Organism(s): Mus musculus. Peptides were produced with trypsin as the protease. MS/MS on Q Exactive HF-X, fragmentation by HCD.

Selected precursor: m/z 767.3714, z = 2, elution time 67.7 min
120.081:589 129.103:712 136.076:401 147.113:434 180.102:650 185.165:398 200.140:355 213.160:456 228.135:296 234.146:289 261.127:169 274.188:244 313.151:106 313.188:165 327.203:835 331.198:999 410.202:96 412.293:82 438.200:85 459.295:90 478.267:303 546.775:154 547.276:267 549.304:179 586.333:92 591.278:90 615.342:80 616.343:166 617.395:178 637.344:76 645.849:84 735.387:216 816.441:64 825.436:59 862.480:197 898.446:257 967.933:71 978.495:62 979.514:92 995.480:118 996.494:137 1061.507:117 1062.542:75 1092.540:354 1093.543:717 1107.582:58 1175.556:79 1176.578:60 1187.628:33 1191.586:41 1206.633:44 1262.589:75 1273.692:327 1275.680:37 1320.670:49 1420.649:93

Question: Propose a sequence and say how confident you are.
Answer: IGTSNYYWAFPSK [99%]

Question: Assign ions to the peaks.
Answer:
- 120.081: F immonium
- 129.103: y1-H2O
- 136.076: Y immonium
- 147.113: y1
- 234.146: y2
- 313.188: y3-H2O
- 331.198: y3
- 478.267: y4
- 549.304: y5
- 735.387: y6
- 898.446: y7
- 1061.507: y8
- 1175.556: y9
- 1262.589: y10
- 1420.649: y12